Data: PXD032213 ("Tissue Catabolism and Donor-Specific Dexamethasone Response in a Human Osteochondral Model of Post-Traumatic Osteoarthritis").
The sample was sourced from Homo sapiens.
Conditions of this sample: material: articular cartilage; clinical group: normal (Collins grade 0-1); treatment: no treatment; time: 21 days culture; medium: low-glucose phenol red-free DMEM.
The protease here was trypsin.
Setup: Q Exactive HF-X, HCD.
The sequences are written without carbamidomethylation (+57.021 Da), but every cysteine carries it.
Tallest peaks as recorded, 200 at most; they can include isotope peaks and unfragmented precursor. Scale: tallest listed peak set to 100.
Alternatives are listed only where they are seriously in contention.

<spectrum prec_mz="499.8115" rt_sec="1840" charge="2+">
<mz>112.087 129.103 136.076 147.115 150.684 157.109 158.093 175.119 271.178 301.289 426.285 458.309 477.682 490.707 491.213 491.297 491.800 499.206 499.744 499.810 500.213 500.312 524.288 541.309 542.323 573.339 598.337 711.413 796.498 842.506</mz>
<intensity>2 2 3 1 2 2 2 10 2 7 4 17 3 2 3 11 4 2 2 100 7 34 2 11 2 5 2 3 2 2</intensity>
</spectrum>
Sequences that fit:
- RVAVN[Deamidated]GLLR (prob. 99%)
Modified residues: deamidation on N5
Theoretical neutral mass: 997.6033 Da
Error: +5.2 ppm
Bond coverage: 6 of 8
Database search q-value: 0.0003
From protein: Cartilage intermediate layer protein 2 (CILP2, Q8IUL8)
Measured neutral mass: 997.608 Da
Fragment ions:
112.087: immonium R-NH3
157.109: y(1)-H2O
158.093: y(1)-NH3
175.119: y(1)
271.178: y(2)-NH3
426.285: b(4)
458.309: y(4)
491.297: prec-NH3++
491.800: prec-NH3++ isotope
499.810: prec++
500.312: prec++ isotope
524.288: b(5)-NH3
541.309: b(5)
573.339: y(5)
598.337: b(6)
711.413: b(7)
842.506: y(8)